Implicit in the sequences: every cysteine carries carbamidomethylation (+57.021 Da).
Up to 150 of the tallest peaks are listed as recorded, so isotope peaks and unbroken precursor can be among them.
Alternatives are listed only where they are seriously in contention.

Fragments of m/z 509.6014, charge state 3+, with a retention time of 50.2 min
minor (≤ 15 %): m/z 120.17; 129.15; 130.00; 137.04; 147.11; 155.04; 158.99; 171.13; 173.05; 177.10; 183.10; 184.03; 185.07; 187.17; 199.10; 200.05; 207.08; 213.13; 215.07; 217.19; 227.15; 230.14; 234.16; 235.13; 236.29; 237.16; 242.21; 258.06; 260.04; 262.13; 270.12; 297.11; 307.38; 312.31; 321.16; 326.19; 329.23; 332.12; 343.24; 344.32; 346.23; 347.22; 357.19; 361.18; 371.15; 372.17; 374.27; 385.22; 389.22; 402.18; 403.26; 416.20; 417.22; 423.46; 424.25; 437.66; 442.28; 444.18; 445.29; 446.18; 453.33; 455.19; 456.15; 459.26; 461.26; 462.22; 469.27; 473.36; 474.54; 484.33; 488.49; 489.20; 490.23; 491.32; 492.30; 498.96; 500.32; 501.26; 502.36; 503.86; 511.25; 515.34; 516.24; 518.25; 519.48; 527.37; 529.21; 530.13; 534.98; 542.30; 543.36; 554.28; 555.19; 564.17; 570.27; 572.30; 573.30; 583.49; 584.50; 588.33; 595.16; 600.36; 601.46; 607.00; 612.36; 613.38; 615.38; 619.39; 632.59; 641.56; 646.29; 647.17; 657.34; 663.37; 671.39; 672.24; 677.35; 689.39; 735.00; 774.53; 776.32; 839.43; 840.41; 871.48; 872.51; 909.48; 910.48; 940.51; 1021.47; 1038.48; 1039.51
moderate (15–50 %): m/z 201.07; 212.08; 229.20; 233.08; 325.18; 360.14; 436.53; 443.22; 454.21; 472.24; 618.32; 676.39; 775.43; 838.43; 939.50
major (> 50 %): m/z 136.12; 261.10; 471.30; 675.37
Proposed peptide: VEPYVTYGFPNLK (confidence 99%)
Modified residues: none
Elemental formula: C74H107N15O20
Theoretical neutral mass: 1525.7817 Da
Precursor error: +0.5 ppm
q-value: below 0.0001
Organism: Arabidopsis thaliana
Observed mass: 1525.782 Da
Residues the ladder does not order: V1-E2, P3-Y4, N11-L12
Labelled peaks:
mz,ion
147.11,y1
374.27,y3
471.30,y4
618.32,y5
675.37,y6
838.43,y7
939.50,y8
229.20,b2
489.20,b4
588.33,b5
689.39,b6
909.48,b8
529.21,b9^2+
129.15,y1-H2O
201.07,a2
461.26,a4 or y8-H2O^2+
1038.48,y9 or b9-H2O
503.86,p-H2O^3+
120.17,imm. F
136.12,imm. Y
472.24,y4 13C
490.23,b4 13C
619.39,y5 13C
676.39,y6 13C
839.43,y7 13C
940.51,y8 13C

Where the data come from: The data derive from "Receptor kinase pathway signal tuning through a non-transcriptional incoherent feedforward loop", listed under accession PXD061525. Organism: Arabidopsis thaliana. Anti-GFP immunoprecipitation of MAKR5-GFP, SDS-PAGE, in-gel trypsin digestion (5 lane slices for shotgun, or MAKR5 band for phospho analysis); nano-LC C18 on an Orbitrap Fusion, DDA top speed, HCD, ion-trap MS2. Recorded for this sample: treatment: CLE45 peptide; material: roots; dose: 20 nM; time: 3 h treatment; extract: anti-GFP immunoprecipitate, gel lane 15-250 kDa. The protease used was trypsin. Acquired on Orbitrap Fusion. Fragments were measured at unit resolution, so match them within 0.5 m/z.